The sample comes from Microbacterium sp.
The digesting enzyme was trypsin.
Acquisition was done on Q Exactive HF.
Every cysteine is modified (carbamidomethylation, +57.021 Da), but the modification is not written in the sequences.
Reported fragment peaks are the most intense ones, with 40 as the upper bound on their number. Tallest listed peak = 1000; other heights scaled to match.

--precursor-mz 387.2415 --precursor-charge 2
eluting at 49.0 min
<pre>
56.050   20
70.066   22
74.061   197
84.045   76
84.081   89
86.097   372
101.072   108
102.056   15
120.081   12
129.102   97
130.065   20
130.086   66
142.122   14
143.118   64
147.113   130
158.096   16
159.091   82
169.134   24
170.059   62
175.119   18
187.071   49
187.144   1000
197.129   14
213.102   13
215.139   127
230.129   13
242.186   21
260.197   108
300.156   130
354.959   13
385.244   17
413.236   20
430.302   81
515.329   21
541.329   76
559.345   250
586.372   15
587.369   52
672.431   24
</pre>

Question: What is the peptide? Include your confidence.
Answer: TLEGLLK (confident)

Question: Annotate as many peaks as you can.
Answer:
| m/z | ion |
|---|---|
| 74.061 | a1 |
| 84.045 | immonium E-H2O |
| 84.081 | immonium K-NH3 |
| 86.097 | immonium L/I |
| 102.056 | immonium E |
| 129.102 | y1-H2O |
| 130.086 | y1-NH3 |
| 147.113 | y1 |
| 187.071 | EG internal |
| 187.144 | a2 |
| 197.129 | b2-H2O |
| 215.139 | b2 |
| 242.186 | y2-H2O |
| 260.197 | y2 |
| 300.156 | LEG internal |
| 413.236 | LEGL internal |
| 430.302 | y4 |
| 541.329 | y5-H2O |
| 559.345 | y5 |
| 672.431 | y6 |